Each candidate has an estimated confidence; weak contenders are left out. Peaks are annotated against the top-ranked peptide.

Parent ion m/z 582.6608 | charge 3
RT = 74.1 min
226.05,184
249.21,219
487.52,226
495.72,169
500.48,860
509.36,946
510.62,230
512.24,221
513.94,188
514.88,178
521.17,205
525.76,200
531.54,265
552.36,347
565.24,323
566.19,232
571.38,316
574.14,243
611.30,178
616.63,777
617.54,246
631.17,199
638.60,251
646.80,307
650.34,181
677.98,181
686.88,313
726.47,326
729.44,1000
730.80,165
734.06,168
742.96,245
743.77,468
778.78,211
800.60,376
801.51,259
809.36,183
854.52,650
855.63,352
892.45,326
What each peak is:
487.52 → y4+
616.63 → y5+
729.44 → y6+
892.45 → y7+
646.80 → y10++
611.30 → b5+
726.47 → b6+
854.52 → b7+
509.36 → b8++
686.88 → b11++
743.77 → b12++
800.60 → b13++
500.48 → b8-H2O++
677.98 → b11-H2O++
617.54 → y5+ 13C
855.63 → b7+ 13C
Putative peptide: [-17.0265]-QLVMRDKYLELLNK
Reliability: 0.99
Not ruled out: none in contention
Intensity explained: 58%
Backbone bonds with an ion: 10 of 13
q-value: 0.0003
Observed mass: 1744.961 Da

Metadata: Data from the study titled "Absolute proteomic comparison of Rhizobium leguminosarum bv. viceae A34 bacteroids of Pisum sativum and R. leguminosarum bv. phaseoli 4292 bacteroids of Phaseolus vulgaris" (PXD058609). Conditions of this sample: material: root nodule bacteroids. The protease used was trypsin. Instrument and fragmentation method: LTQ Orbitrap, CID. Expect fragment mass errors of up to 0.5 m/z.